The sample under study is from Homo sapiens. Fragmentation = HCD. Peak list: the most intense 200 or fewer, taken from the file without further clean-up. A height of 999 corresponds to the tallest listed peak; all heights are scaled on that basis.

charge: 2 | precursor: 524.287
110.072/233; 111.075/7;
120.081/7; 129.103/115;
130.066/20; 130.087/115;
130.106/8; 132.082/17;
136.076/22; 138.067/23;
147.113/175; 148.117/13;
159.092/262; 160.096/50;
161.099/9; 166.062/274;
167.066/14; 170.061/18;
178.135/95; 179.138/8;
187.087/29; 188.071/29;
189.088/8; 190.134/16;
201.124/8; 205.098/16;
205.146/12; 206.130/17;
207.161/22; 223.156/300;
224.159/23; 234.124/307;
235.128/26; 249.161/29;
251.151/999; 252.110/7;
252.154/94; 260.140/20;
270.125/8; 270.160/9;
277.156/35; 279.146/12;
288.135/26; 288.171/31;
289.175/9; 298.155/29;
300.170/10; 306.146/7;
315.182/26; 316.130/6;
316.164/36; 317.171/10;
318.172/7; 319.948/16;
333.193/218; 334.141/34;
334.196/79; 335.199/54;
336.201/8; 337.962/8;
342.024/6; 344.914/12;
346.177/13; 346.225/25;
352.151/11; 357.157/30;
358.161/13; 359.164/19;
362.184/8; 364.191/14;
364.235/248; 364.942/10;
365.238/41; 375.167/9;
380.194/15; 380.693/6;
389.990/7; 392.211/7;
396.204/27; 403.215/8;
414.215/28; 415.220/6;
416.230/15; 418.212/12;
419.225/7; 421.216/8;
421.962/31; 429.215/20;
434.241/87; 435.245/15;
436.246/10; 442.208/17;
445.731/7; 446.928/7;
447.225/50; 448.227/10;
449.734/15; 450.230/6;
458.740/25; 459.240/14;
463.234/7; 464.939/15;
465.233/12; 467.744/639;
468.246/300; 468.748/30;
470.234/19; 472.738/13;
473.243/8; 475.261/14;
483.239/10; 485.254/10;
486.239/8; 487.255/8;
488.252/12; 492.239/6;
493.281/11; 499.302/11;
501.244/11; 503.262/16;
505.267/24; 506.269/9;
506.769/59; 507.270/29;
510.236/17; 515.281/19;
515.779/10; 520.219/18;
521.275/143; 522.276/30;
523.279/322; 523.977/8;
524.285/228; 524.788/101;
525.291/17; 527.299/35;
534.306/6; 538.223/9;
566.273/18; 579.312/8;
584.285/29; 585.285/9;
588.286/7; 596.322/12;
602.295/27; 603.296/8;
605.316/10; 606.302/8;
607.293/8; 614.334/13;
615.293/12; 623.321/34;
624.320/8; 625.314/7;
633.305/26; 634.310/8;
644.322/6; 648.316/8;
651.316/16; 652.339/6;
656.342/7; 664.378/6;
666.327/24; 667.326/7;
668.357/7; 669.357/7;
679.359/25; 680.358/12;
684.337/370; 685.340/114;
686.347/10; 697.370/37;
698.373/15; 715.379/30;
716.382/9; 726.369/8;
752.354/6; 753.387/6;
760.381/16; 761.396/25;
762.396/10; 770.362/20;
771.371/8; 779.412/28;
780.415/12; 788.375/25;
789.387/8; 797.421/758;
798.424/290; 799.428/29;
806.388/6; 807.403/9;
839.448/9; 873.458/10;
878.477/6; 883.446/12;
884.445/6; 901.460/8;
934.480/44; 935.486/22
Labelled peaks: b2 = 251.15, y6 = 797.42, y7²⁺ = 467.74, y5 = 684.34, y7²⁺ iso1 = 468.25, a2 = 223.16, y6 iso1 = 798.42, immonium W = 159.09, b3 = 364.24, immonium H = 110.07, parent²⁺ = 524.29, y2 = 333.19, y1 = 147.11, y4 = 521.28, y1-H2O = 129.10, y1-NH3 = 130.09, y5 iso1 = 685.34, parent²⁺ iso1 = 524.79, b2 iso1 = 252.15, y3 = 434.24, y2 iso1 = 334.20, immonium W iso1 = 160.10, y7 = 934.48, b3 iso1 = 365.24, b6-H2O = 697.37, y2-NH3 = 316.16, b4 = 527.30, LY internal = 277.16, YST-H2O internal = 334.14, b6 = 715.38, y7²⁺ iso2 = 468.75, y4 iso1 = 522.28, STW-H2O internal = 357.16, LY-CO internal = 249.16, y6 iso2 = 799.43, HLY internal = 414.22, y6-H2O = 779.41, y2-H2O = 315.18, TW internal = 288.14, y7-H2O²⁺ = 458.74, b3-H2O = 346.23, y5-H2O = 666.33, a2 iso1 = 224.16, y7 iso1 = 935.49, immonium Y = 136.08, TW-CO internal = 260.14, parent-H2O²⁺ = 515.28, parent²⁺ iso2 = 525.29, y4-H2O = 503.26, y3-H2O = 416.23, y3 iso1 = 435.25, b6-H2O iso1 = 698.37, LYS internal = 364.19, y7-H2O²⁺ iso1 = 459.24, STW-H2O internal iso1 = 358.16, y1 iso1 = 148.12, LYS-H2O internal = 346.18, b5 = 614.33, LYST internal = 465.23, b5-H2O = 596.32, b7-H2O = 883.45, y6-H2O iso1 = 780.42, YST internal = 352.15, a4 = 499.30, HLYS internal = 501.24, parent-H2O²⁺ iso1 = 515.78, y5 iso2 = 686.35, b6 iso1 = 716.38, immonium W iso2 = 161.10, STW internal = 375.17, TW-H2O internal = 270.13, b7 = 901.46, y1-H2O iso1 = 130.11, ST internal = 189.09, immonium H iso1 = 111.08, y5-H2O iso1 = 667.33, HLY internal iso1 = 415.22, b7-H2O iso1 = 884.45
Assignment: LHLYSTWK
Confidence in the match: 99%
Modifications: none | Theoretical neutral mass: 1046.5549 Da | Explained intensity: 73%